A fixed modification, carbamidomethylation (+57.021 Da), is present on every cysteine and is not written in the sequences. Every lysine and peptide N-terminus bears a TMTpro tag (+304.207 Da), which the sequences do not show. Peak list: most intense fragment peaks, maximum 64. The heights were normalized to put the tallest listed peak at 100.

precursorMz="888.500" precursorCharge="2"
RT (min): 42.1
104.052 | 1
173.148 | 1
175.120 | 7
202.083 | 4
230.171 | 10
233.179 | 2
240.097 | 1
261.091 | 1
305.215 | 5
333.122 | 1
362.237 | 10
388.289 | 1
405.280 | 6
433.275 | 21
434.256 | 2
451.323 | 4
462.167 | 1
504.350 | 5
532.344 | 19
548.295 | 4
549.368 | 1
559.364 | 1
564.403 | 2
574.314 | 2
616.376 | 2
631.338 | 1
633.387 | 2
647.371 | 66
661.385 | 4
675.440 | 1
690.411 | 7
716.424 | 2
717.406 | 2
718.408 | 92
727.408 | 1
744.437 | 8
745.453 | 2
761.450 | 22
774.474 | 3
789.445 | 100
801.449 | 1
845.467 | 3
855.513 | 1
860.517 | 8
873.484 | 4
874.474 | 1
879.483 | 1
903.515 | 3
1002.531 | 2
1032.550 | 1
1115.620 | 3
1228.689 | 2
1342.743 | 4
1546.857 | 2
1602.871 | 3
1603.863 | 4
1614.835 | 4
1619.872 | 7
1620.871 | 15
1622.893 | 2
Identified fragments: y1 175.120, y5 559.364, y6 616.376, y7 744.437, y8 873.484, y9 1002.531, y10 1115.620, y11 1228.689, y12 1342.743, b1 434.256, b2 548.295, b3 661.385, b4 774.474, b5 903.515, b6 1032.550, y7-NH3 727.408, a3 633.387, precursor-H2O^2 879.483, cleaved tag 305.215
Assignment: ENLLEEQGSIALR - 90%
Modifications: only the fixed ones; Formula: C70[13C]7H131N19[15N]2O26; Calculated mass: 1774.9750 Da; Explained intensity: 12%; Bonds covered: 9 of 12; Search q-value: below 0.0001; From protein: Spectrin alpha chain, non-erythrocytic 1 (Sptan1, P16546); Location: 1033-1045; Protein's organism: Mus musculus

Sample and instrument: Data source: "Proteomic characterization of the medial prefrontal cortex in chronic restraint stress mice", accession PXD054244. This one is from Mus musculus. Experimental condition: material: medial prefrontal cortex. Protease for the digest: trypsin. Data acquired on Orbitrap Fusion Lumos.